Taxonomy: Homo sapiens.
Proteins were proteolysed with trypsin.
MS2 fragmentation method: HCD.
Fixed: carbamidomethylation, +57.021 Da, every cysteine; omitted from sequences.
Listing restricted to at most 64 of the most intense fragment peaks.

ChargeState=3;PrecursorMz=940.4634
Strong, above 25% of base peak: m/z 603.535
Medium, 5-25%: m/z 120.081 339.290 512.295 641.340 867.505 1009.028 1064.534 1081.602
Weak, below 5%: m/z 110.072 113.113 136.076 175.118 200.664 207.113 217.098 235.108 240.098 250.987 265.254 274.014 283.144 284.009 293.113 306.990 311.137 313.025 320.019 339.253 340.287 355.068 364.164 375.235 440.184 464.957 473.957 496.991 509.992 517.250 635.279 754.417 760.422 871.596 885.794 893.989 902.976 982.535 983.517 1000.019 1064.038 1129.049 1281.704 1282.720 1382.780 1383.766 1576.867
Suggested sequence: FSFYEQPDVEGHTSIVDLIEHSIR isolated at M+1 (0.90)
Mods: none
Molecular formula: C127H188N32O41
Calculated monoisotopic mass: 2817.3610 Da
Matched intensity: 41%
Backbone bonds with an ion: 15 of 23
Neutral mass: 2818.368 Da (M+1 peak)
Interpreted peaks:
120.081  imm F
1009.028  y18²⁺
512.295  y4
867.505  y7
1064.534  y19-NH3²⁺
641.340  y5
1081.602  y9
136.076  imm Y
364.164  b3-H2O
982.535  y8
1000.019  y18-H2O²⁺
1382.780  y12
902.976  y16²⁺
754.417  y6
1129.049  y20-NH3²⁺
1281.704  y11
1576.867  y14
207.113  a2
235.108  b2
635.279  int PDVEGH
1064.038  y19-H2O²⁺
893.989  y16-H2O²⁺
440.184  int FYE
760.422  y13²⁺
375.235  y3
217.098  b2-H2O
175.118  y1
110.072  imm H